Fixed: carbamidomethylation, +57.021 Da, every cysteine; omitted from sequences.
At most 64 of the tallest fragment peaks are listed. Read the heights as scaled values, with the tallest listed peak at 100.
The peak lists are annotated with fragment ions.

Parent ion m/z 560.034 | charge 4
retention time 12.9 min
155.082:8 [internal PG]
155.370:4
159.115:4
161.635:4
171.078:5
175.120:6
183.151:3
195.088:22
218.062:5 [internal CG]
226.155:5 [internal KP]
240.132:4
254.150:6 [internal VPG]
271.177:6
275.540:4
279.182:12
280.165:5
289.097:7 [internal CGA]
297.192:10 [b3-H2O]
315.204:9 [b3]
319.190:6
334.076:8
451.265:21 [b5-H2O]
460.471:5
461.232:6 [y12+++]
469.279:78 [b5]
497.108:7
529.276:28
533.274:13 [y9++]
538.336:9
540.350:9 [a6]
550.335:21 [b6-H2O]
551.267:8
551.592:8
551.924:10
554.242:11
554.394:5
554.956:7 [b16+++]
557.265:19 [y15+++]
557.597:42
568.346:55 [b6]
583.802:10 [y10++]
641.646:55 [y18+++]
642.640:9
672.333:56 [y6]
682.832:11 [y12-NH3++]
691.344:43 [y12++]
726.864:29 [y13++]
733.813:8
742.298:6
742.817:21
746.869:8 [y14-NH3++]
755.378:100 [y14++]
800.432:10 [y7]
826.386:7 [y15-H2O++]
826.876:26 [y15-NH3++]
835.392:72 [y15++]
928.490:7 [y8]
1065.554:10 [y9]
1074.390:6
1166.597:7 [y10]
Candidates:
  KSVPGVCGASQTHQKPQNGEK | 99%
Molecular formula: C92H153N31O32S; Theoretical neutral mass: 2236.1019 Da; Species: Homo sapiens; Residues the ladder does not order: K1-V3, P4-G5, S10-Q11, Q17-K21

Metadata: Origin (species): Homo sapiens. Sample details: treatment: SP1 motif DNA; method: label-free; reduction/alkylation: DTT and iodoacetamide. The proteins were cleaved with trypsin. Note that fragmentation was by HCD.